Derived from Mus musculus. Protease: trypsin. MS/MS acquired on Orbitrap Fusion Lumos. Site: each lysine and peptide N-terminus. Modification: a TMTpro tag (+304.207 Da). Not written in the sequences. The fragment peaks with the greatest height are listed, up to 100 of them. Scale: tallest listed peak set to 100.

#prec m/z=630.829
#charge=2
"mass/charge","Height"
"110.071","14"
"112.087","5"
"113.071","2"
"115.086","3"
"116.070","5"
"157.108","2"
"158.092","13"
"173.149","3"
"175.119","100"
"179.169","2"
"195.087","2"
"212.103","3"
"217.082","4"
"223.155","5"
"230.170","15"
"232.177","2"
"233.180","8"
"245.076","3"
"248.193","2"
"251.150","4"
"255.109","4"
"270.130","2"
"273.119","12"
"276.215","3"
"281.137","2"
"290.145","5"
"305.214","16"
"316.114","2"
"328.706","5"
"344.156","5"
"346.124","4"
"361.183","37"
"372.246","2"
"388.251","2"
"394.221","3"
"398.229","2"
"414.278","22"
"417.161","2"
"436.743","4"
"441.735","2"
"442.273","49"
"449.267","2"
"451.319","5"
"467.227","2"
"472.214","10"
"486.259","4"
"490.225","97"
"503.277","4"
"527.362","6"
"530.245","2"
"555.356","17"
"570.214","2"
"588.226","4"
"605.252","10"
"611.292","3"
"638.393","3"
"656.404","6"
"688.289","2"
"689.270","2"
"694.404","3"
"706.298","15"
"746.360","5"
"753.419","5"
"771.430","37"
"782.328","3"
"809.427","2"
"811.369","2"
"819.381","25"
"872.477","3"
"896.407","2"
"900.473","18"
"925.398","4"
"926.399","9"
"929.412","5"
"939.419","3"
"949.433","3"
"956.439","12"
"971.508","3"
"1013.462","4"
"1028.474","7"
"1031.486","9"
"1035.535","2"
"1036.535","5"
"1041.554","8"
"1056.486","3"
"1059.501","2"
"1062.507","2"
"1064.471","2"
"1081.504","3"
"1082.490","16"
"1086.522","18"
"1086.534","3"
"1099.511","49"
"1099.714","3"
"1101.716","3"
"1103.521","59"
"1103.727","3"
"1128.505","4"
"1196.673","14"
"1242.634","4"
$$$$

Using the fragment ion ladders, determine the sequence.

A precursor at m/z 630.829 with charge 2+ means a neutral mass of 1259.643 Da.

The y ions, taken from the C-terminus, build up from water plus a proton (19.018):
y1 175.119: +156.101 = R
y2 290.145: +115.026 = D
y3 361.183: +71.038 = A
y4 490.225: +129.042 = E
y5 605.252: +115.027 = D
y6 706.298: +101.046 = T
y7 819.381: +113.083 = L/I
The last y ion falls 441.27 short of MH+, which corresponds to H with the terminal +304.21

b fragments, read from the N-terminus, starting with one proton (1.007):
b1 442.273: +441.266 = H with the terminal +304.21
b2 555.356: +113.083 = L/I
b3 656.404: +101.048 = T
b4 771.430: +115.026 = D
b5 900.473: +129.043 = E
b6 971.508: +71.035 = A
b7 1086.534: +115.026 = D
From the last b ion up to MH+ less water: 156.11 = R

Calculated mass 1259.643 Da; matched peptide HITDEADR. Note that the steps do not separate L from I.

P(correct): 99%
Fragment ions:
m/z 110.071: Imm-H
m/z 112.087: Imm-R-17
m/z 157.108: y1-18
m/z 158.092: y1-17
m/z 175.119: y1
m/z 217.082: int(TD)
m/z 245.076: int(DE)
m/z 273.119: y2-17
m/z 290.145: y2
m/z 305.214: whole tag
m/z 316.114: int(DEA)
m/z 344.156: y3-17
m/z 346.124: int(TDE)
m/z 361.183: y3
m/z 414.278: a1
m/z 417.161: int(TDEA)
m/z 441.735: b5-18^2
m/z 442.273: b1
m/z 472.214: y4-18
m/z 486.259: b6^2
m/z 490.225: y4
m/z 527.362: a2
m/z 555.356: b2
m/z 588.226: y5-17
m/z 605.252: y5
m/z 638.393: b3-18
m/z 656.404: b3
m/z 688.289: y6-18
m/z 689.270: y6-17
m/z 706.298: y6
m/z 753.419: b4-18
m/z 771.430: b4
m/z 819.381: y7
m/z 872.477: a5
m/z 900.473: b5
m/z 971.508: b6
m/z 1086.534: b7